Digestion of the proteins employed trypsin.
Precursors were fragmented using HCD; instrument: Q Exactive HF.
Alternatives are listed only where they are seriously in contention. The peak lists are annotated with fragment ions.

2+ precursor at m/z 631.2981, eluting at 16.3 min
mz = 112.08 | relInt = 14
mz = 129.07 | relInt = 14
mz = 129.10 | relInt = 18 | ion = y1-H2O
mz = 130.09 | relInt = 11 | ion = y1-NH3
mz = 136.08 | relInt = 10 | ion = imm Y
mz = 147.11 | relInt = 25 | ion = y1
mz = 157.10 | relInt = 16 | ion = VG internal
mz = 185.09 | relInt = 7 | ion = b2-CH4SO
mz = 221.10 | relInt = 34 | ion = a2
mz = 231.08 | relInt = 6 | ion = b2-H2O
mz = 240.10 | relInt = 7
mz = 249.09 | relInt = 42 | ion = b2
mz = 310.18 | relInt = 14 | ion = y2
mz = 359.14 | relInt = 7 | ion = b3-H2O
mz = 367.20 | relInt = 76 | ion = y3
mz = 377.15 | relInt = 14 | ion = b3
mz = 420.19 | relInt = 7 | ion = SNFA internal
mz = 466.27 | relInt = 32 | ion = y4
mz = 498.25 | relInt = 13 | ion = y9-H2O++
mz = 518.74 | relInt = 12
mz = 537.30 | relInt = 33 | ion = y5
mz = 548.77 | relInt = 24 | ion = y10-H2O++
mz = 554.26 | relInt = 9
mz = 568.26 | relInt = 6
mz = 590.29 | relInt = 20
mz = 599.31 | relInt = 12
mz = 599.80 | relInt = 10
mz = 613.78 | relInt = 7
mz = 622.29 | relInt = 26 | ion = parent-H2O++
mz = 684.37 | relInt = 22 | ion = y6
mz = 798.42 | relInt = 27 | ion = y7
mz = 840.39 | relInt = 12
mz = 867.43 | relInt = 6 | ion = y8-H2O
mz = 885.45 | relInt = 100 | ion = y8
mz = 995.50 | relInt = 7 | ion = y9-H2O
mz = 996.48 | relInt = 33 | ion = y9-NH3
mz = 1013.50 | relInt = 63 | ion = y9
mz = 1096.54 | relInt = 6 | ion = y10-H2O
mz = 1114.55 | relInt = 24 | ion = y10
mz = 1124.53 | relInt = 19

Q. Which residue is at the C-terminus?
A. Residue: lysine (K).

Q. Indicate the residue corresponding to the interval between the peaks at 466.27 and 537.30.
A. Between the peaks lies a gap of 71.03, matching alanine (A), for which the residue mass is 71.04.

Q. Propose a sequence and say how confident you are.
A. M[Oxidation]TQSNFAVGYK (99%)

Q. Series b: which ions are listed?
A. b2 and b3.

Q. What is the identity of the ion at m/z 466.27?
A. It is y4 at m/z 466.27: the last 4 residues (VGYK), charge 1+.

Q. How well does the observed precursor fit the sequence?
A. Theoretical m/z = 631.2977, thus error = +0.6 ppm.